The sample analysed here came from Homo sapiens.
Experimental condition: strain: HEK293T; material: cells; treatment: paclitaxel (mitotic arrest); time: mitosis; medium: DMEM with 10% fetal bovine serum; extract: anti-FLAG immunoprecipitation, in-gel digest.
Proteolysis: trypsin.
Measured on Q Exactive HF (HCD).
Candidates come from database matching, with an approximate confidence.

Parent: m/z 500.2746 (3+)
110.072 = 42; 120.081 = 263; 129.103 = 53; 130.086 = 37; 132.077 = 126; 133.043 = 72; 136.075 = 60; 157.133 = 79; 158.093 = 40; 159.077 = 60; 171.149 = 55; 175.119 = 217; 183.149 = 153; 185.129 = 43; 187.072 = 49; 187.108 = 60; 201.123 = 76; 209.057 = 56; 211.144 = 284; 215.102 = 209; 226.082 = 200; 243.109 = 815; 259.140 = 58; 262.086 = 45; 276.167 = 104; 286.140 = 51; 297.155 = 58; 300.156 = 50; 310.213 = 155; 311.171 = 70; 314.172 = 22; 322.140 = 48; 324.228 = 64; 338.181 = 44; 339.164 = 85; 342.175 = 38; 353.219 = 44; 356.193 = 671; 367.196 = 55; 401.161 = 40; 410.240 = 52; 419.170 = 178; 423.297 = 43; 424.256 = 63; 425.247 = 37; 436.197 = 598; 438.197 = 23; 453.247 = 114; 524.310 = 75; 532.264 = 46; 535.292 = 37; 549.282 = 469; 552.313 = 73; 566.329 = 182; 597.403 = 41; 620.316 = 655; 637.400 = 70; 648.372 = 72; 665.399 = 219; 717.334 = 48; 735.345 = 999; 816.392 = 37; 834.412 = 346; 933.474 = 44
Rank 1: NQLPLVVDAIC[+57.0215]TR
ID confidence: 99%
Theoretical neutral mass: 1497.7973 Da; Mass error: +3.1 ppm; Explained intensity: 84%; Cleavages seen: 11 of 12; Organism: Homo sapiens; Order taken from the database: N1-Q2
Annotation: {"imm C(cam)": 133.043, "int AI-CO": 157.133, "y1-NH3": 158.093, "int DA-CO": 159.077, "y1": 175.119, "int LP-CO": 183.149, "int AI": 185.129, "int DA": 187.072, "int VD-CO": 187.108, "int LP": 211.144, "int VD": 215.102, "b2-NH3": 226.082, "b2": 243.109, "y2-NH3": 259.140, "int C[+57.0215]T": 262.086, "y2": 276.167, "int VDA": 286.140, "int DAI": 300.156, "int PLV": 310.213, "int VVD": 314.172, "int LPL": 324.228, "b3-H2O": 338.181, "b3-NH3": 339.164, "b3": 356.193, "y3-NH3": 419.170, "int LPLV": 423.297, "a4": 425.247, "y3": 436.197, "b4": 453.247, "int PLVVD": 524.310, "y4": 549.282, "b5": 566.329, "y5": 620.316, "a6": 637.400, "b6-NH3": 648.372, "b6": 665.399, "y6-H2O": 717.334, "y6": 735.345, "y7": 834.412, "y8": 933.474}